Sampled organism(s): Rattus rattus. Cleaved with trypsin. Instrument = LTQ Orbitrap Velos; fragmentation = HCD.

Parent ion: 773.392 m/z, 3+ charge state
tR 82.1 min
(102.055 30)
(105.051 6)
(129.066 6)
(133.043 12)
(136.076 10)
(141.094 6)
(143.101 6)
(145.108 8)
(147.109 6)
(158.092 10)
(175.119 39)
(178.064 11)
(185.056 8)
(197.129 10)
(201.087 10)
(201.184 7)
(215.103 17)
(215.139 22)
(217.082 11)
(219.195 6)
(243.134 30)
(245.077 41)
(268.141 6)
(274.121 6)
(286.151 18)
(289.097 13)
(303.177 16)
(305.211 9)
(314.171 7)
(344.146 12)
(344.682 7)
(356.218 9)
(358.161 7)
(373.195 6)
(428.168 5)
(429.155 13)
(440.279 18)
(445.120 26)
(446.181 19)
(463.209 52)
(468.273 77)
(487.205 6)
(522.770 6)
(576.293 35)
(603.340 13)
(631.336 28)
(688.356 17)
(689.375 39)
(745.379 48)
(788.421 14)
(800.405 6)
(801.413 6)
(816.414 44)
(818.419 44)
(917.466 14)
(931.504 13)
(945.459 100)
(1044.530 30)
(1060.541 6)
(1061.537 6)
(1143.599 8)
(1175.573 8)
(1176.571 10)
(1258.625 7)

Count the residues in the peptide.
17 residues long.

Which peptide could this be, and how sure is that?
(itraq8)-YYGGAEVVDEIELLC(cam)QR (confidence 0.99)

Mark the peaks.
imm. E at 102.055; internal GA at 129.066; imm. C(cam) at 133.043; imm. Y at 136.076; y1-NH3 at 158.092; y1 at 175.119; internal AE at 201.087; internal VD at 215.103; internal EI-CO at 215.139; internal DE-CO at 217.082; internal EI at 243.134; internal DE at 245.077; internal LC(cam) at 274.121; y2-NH3 at 286.151; internal C(cam)Q at 289.097; y2 at 303.177; tag ion at 305.211; internal VVD at 314.171; internal VDE at 344.146; internal IEL at 356.218; internal DEI at 358.161; a1 at 440.279; y3-NH3 at 446.181; y3 at 463.209; b1 at 468.273; internal DEIE at 487.205; y4 at 576.293; a2 at 603.340; b2 at 631.336; b3 at 688.356; y5 at 689.375; b4 at 745.379; a5 at 788.421; y6-H2O at 800.405; y6-H2O iso1 at 801.413; b5 at 816.414; y6 at 818.419; a6 at 917.466; y7 at 931.504; b6 at 945.459; b7 at 1044.530; y8 at 1060.541; y8 iso1 at 1061.537; b8 at 1143.599; y9 at 1175.573; y9 iso1 at 1176.571; b9 at 1258.625

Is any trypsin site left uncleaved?
No missed cleavages.

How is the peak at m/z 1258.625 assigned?
m/z 1258.625 is due to b9, that is, the first 9 residues (YYGGAEVVD), charge 1+.